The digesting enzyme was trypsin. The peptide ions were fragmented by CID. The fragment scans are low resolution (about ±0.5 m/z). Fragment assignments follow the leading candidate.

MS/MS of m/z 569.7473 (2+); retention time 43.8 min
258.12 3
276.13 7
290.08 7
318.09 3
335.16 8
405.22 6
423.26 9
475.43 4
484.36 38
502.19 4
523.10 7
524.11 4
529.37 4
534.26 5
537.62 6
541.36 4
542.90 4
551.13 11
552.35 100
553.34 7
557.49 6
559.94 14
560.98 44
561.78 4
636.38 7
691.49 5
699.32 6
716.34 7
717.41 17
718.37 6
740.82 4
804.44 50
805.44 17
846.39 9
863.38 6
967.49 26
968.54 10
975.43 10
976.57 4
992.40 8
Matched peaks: 276.13 = y2; 423.26 = y3; 717.41 = y5; 804.44 = y6; 967.49 = y7; 484.36 = y7(2+); 335.16 = b3; 716.34 = b6; 863.38 = b7; 992.40 = b8; 258.12 = y2-H2O; 318.09 = b3-NH3; 551.13 = b5-H2O; 846.39 = b7-NH3; 975.43 = b8-NH3; 552.35 = y4-H2O or b5-NH3; 560.98 = parent-H2O(2+); 718.37 = y5+i; 805.44 = y6+i; 968.54 = y7+i; 976.57 = b8-NH3+i
Likeliest peptide: GNYSM[Oxidation]FFEK
Assignment confidence: very high, 99%
PTMs: oxidation on M5 | Formula: C52H71N11O16S | Theoretical neutral mass: 1137.4801 Da | Bond coverage: 6 of 8 | Precursor neutral mass: 1137.480 Da | Stretches of unproven order: G1-N2, M5-F6